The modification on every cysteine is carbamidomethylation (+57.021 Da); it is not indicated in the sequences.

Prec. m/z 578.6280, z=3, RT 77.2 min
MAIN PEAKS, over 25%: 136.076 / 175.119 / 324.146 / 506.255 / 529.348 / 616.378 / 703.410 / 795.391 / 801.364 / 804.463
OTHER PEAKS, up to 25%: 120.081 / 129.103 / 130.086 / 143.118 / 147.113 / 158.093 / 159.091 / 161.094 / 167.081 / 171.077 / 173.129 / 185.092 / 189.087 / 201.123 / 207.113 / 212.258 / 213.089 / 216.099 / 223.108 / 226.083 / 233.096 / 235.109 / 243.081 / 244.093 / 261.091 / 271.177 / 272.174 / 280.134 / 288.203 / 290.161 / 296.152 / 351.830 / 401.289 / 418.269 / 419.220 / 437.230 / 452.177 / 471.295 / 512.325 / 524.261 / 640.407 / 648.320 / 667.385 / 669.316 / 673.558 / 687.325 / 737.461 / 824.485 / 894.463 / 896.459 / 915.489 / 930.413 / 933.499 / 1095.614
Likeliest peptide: HWISYNETSSQLLR
How sure: 99%
Close rivals: none close
Formula: C77H116N22O24; Precursor mass error: +5.1 ppm; Share of listed intensity explained: 72%; Bond coverage: 12 of 13; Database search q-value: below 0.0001; Organism: Mus musculus; Measured neutral mass: 1732.862 Da
Peak identities: {"y1": 175.119, "y2": 288.203, "y3": 401.289, "y4": 529.348, "y5": 616.378, "y6": 703.410, "y7": 804.463, "y8": 933.499, "b2": 324.146, "b3": 437.230, "b4": 524.261, "b5": 687.325, "b6": 801.364, "b7": 930.413, "y1-NH3": 158.093, "y2-NH3": 271.177, "y4-NH3": 512.325, "y8-H2O": 915.489, "b3-H2O": 419.220, "b4-H2O": 506.255, "b5-H2O": 669.316, "a2": 296.152, "int(TS-CO)": 161.094, "int(TS-H2O)": 171.077, "int(IS-CO)": 173.129, "int(TS)": 189.087, "int(IS)": 201.123, "int(SQ)": 216.099, "int(NE-H2O)": 226.083, "int(NE)": 244.093, "Imm-Y": 136.076, "Imm-W": 159.091}
Probable co-eluting peptide: EMVFDDTGLK, 2+, precursor 577.78. Ions: y1 147.113, b2 261.091, y4 418.269, y6 648.320, y7 795.391, y8 894.463

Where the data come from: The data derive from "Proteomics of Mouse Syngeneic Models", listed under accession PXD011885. The sample derives from Mus musculus. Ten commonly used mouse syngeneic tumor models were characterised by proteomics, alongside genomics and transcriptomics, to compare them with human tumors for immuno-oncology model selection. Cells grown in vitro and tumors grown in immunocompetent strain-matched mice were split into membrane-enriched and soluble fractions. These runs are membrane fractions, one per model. The sample: strain: A20; tumor type: B cell lymphoma; extract: membrane-enriched fraction. Proteolytic enzyme: trypsin. Data were collected with HCD fragmentation on Q Exactive.